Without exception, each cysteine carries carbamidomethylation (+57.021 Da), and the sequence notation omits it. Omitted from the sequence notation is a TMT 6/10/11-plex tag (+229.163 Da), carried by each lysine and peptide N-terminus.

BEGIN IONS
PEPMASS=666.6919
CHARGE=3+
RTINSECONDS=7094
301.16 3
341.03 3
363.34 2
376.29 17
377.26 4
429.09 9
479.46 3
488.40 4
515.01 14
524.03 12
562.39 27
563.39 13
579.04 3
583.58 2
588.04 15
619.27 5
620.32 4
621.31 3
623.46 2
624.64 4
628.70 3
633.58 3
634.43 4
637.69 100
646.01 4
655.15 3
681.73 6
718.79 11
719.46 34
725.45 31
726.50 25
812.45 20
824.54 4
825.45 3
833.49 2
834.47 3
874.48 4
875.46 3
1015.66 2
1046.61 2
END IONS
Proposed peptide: EESLGETAQVYWK [0.99]
PTMs: only the fixed ones | Molecular formula: C85[13C]8H142N18[15N]2O28 | Explained intensity: 62% | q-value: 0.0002 | Observed mass: 1997.054 Da | Stretches of unproven order: E1-E6, T7-A8
Annotation: 363.34: y3 2+ | 376.29: y1 | 377.26: y1 13C | 515.01: b8-H2O 2+ | 524.03: b8 2+ | 562.39: y2 | 563.39: y2 13C | 588.04: b9 2+ | 637.69: b10 2+ | 718.79: b11 2+ | 725.45: y3 | 824.54: y4 | 874.48: b6 | 875.46: b6 13C | 1046.61: b8

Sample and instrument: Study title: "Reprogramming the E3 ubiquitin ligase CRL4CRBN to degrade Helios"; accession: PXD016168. Source species: Homo sapiens. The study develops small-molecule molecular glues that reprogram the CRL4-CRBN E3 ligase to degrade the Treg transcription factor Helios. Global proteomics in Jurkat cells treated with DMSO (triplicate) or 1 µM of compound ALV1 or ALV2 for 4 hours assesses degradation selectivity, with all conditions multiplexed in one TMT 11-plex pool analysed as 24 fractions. Recorded for this sample: run type: fraction series; strain: Jurkat; material: cells; health: T-cell acute lymphoblastic leukemia cell line; time: 4 hours; tmt channels: vehicle (DMSO) x3, ALV1 1 µM, ALV2 1 µM; fraction: 9. Enzymatic digestion was performed using trypsin. Instrument: Orbitrap Fusion Lumos, CID. Fragment tolerance: 0.5 m/z.